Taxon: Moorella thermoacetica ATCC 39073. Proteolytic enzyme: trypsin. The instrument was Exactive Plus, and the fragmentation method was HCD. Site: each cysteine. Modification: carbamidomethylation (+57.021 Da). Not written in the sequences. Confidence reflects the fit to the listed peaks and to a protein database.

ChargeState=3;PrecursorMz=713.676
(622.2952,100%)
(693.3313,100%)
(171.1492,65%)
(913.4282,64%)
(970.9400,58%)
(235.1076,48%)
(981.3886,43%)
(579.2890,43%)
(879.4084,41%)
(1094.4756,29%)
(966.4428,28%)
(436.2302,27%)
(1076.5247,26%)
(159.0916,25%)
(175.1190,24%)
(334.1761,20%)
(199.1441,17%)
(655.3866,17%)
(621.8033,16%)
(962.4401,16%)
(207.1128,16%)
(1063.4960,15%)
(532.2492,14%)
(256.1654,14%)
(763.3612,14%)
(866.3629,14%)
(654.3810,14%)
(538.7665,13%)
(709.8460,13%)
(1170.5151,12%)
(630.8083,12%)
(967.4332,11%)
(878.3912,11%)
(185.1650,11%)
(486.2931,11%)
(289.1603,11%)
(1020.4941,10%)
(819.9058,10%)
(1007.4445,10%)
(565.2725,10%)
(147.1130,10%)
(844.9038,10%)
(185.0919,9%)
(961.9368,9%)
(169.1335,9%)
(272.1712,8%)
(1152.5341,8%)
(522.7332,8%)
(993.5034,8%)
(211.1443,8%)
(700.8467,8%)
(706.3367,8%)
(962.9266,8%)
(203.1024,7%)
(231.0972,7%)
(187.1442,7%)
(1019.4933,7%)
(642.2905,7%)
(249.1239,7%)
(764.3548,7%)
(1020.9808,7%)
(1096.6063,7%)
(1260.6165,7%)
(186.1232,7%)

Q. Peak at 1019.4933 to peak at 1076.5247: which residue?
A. The gap comes to 57.0314. The residue that fits is glycine (G), residue mass 57.0215.

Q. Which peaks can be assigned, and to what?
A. 175.1190 = y1; 289.1603 = y3; 436.2302 = y4; 565.2725 = y5; 622.2952 = y6; 693.3313 = y7; 879.4084 = y8; 966.4428 = y9; 1063.4960 = y10; 532.2492 = y10++; 844.9038 = y18++; 913.4282 = y19++; 970.9400 = y20++; 199.1441 = b2; 1019.4933 = b11; 1076.5247 = b12; 538.7665 = b12++; 1260.6165 = b14; 630.8083 = b14++; 961.9368 = y20-H2O++; 621.8033 = b14-H2O++; 171.1492 = a2; 185.0919 = int(PS); 159.0916 = immonium W; 962.4401 = y20-H2O++ iso1

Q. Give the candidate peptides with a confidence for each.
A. VVDHRGGPSGGGPSWAGEFGGR, probability 99%

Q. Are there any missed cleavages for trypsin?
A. 1 missed: after R5.

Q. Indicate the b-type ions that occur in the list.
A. b2, b11, b12 and b14.

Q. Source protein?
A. NADP(+)-dependent formate dehydrogenase subunit beta (fdhB, P77907), residues 13 to 34.

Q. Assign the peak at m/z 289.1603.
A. m/z 289.1603 represents y3, namely the last 3 residues (GGR), charge 1+.